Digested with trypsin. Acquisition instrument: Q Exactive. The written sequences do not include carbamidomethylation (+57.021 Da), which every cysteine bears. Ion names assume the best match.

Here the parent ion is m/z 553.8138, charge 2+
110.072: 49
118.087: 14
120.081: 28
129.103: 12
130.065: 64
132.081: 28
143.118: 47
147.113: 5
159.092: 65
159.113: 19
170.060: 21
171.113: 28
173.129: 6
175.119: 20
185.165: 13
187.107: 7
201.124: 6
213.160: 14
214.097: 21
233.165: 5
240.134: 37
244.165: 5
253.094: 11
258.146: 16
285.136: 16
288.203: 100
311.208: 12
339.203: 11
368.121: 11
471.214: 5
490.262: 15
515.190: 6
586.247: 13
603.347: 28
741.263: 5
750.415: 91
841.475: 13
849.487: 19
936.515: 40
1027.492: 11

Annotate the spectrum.
immonium F 120.081
a2 143.118
internal SV-CO 159.113
b2 171.113
internal LS-CO 173.129
y1 175.119
internal SV 187.107
internal LS 201.124
b3-H2O 240.134
b3 258.146
y2 288.203
b4-H2O 339.203
y4 490.262
y5 603.347
y6 750.415
y7 849.487
y8 936.515

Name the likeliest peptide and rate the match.
GLSVFISDIR
Confidence: firm

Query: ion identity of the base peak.
m/z 288.203 is identified as y2, representing the last 2 residues (IR), charge 1+.

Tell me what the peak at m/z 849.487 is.
The peak at m/z 849.487 is y7: the last 7 residues (VFISDIR), charge 1+.